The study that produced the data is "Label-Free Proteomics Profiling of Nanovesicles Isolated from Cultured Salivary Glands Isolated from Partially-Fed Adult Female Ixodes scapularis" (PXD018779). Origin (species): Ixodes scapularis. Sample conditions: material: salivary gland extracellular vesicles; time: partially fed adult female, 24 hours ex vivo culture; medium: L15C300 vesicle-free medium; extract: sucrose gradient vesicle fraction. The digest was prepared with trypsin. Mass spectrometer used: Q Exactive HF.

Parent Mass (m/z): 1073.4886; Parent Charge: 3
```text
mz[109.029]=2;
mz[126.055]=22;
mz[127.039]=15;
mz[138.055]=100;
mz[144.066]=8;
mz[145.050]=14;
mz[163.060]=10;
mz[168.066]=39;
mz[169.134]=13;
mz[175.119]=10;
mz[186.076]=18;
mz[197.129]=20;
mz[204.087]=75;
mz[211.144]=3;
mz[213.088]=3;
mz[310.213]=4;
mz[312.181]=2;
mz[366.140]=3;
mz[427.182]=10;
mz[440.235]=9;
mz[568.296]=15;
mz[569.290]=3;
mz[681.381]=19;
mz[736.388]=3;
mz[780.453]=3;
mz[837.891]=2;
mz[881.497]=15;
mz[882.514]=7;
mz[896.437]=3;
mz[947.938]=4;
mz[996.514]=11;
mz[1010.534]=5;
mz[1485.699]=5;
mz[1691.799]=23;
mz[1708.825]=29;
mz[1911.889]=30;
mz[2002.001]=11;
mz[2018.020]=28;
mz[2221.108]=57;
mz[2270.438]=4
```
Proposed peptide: VPLPDVDTANDTVIQQHR, glycosylated (about 1200 Da of glycan, composition uncertain)
Reliability: 0.90
Annotation: 175.12 y1, 312.18 y2, 440.24 y3, 568.30 y4, 681.38 y5, 780.45 y6, 881.50 y7, 996.51 y8, 1708.83 y15, 197.13 b2, 310.21 b3, 736.39 b7, 1691.80 y15-17, 169.13 a2, 138.06 HexNAc fragment oxonium, 144.07 HexNAc fragment oxonium, 168.07 HexNAc-2H2O oxonium, 186.08 HexNAc-H2O oxonium, 204.09 HexNAc oxonium, 366.14 HexHexNAc oxonium, 2018.02 Y0, 2221.11 Y1, 211.14 int(PL), 213.09 int(PD), 427.18 int(PDVD)